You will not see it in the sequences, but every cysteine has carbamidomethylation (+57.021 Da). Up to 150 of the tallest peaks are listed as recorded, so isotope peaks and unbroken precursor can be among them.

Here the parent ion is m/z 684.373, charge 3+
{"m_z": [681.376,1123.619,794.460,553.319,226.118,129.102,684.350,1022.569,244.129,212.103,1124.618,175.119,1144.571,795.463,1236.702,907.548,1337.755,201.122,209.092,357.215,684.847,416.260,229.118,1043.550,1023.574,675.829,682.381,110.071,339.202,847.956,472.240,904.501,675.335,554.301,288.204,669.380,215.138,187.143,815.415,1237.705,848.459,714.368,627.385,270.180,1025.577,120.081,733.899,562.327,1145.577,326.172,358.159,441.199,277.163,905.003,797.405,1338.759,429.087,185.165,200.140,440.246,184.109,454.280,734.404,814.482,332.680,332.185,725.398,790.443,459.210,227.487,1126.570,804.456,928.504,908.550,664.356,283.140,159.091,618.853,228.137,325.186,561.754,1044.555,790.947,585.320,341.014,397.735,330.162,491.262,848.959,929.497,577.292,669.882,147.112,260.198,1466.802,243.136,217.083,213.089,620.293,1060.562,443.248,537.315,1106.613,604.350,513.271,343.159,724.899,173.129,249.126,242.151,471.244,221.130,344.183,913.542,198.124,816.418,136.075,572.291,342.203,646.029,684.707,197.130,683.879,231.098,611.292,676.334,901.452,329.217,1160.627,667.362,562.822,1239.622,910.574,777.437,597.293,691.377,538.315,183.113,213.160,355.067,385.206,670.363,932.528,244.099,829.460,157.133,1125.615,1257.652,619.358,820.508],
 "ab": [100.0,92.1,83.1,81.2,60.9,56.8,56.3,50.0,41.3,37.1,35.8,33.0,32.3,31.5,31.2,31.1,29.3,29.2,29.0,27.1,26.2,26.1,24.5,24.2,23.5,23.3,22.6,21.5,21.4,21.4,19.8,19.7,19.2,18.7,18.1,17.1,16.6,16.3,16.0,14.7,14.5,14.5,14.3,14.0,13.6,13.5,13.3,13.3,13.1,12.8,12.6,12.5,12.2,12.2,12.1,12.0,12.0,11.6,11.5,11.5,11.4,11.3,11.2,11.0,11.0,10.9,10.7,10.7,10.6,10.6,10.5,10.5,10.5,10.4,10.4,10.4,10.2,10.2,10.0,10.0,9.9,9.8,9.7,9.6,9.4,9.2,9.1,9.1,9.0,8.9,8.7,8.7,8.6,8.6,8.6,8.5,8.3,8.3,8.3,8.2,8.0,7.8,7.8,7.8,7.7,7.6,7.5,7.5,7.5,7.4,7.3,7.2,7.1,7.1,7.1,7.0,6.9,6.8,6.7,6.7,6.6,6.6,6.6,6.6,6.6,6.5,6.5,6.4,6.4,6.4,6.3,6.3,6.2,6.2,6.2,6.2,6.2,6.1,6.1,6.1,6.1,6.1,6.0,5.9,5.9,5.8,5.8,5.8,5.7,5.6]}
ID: DKLDLETLTDILQHQIR
Chance of being right: 0.99
Modifications: none
Cleavages seen: 16 of 16
Source protein: Arylamine N-acetyltransferase 1 (NAT1, Q1JPA6)
Species: Bos taurus
Fragment assignments:
- y1, 175.119
- y2, 288.204
- y3, 416.260
- y4, 553.319
- y4++, 277.163
- y5, 681.376
- y6, 794.460
- y6++, 397.735
- y7, 907.548
- y7++, 454.280
- y8, 1022.569
- y9, 1123.619
- y10, 1236.702
- y10++, 618.853
- y11, 1337.755
- y11++, 669.380
- y12, 1466.802
- y12++, 733.899
- y13++, 790.443
- y14++, 847.956
- y15++, 904.501
- y16+++, 646.029
- b2, 244.129
- b3, 357.215
- b4, 472.240
- b5, 585.320
- b6, 714.368
- b7, 815.415
- b8, 928.504
- b10, 1144.571
- b11, 1257.652
- y5-NH3, 664.356
- y5-NH3++, 332.680
- y6-NH3, 777.437
- y12-H2O++, 724.899
- y12-NH3++, 725.398
- b2-H2O, 226.118
- b3-H2O, 339.202
- b7-H2O, 797.405
- b10-H2O, 1126.570
- a3, 329.217
- internal TL-CO, 187.143
- internal TL-H2O, 197.130
- internal LD-CO, 201.122
- internal ET-H2O, 213.089
- internal TL, 215.138
- internal TD, 217.083
- internal LD, 229.118
- internal ET, 231.098
- internal LQ, 242.151
- internal LE, 243.136
- internal LET-H2O, 326.172
- internal LDL, 342.203
- internal LET, 344.183
- internal DLE, 358.159
- internal LTDI, 443.248
- internal DLET, 459.210
- internal LDLE, 471.244
- immonium H, 110.071
- y10++ 13C, 619.358
- y11++ 13C, 669.882
- y5 13C, 682.381
- y12++ 13C, 734.404
- y13++ 13C, 790.947
- y6 13C, 795.463
- b7 13C, 816.418
- y14++ 13C, 848.459
- y14++ 13C2, 848.959
- y15++ 13C, 905.003
- y7 13C, 908.550
- y8 13C, 1023.574
- y9 13C, 1124.618
- y9 13C2, 1125.615
- b10 13C, 1145.577
- y10 13C, 1237.705
- y11 13C, 1338.759

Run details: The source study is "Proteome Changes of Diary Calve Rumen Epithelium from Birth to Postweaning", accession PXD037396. The biological source of the sample is Bos taurus. The sample: strain: Holstein; material: rumen epithelium. Digest: trypsin. Instrument and fragmentation method: Q Exactive HF, HCD.